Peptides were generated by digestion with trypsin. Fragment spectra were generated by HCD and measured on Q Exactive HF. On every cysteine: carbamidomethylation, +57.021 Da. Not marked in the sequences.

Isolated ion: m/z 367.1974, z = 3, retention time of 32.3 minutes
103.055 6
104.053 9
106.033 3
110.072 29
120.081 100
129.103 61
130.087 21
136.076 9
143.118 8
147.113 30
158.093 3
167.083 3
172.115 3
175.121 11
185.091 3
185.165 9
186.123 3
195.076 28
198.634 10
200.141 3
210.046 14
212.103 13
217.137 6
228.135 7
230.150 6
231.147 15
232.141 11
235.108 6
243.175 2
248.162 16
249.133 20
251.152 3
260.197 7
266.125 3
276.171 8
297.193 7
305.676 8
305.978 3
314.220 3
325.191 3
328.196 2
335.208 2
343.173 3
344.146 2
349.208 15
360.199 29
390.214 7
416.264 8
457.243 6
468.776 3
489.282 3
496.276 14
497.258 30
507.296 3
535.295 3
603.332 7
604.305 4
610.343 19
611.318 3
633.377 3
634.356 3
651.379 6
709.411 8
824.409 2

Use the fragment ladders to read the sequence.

The precursor, m/z 367.1974 with charge state 3+, has neutral mass 1098.570 Da.

y series, C-terminal residue first, counted from water plus a proton (19.018):
y1 147.113: +128.095 = K
y2 248.162: +101.049 = T
y3 349.208: +101.046 = T
y4 496.276: +147.068 = F
y ion 824.409: +328.133 = residues not identified by this step
From: last y ion; to: whole peptide (MH+); difference: 275.17 = a gap that fits F + K (order open)

b ions: N-terminus first, starting mass one proton (1.007):
b2 276.171: +275.164 = a gap that fits F + K (order open)
b3 390.214: +114.043 = N
b4 489.282: +99.068 = V
b5 604.305: +115.023 = D

Partial sequence: [gap 275.164]NVDFTTK.

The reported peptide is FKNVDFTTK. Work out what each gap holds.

275.164 = FK (calculated 275.163)
The whole peptide comes to 1098.571 Da, against 1098.570 measured.

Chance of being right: 0.99
Assignments: y(1) (147.113), y(2) (248.162), y(3) (349.208), y(4) (496.276), y(7) (824.409), b(2) (276.171), b(3) (390.214), b(4) (489.282), b(5) (604.305), y(1)-H2O (129.103), y(1)-NH3 (130.087), y(2)-H2O (230.150), int(KNVD) (457.243), imm. F (120.081)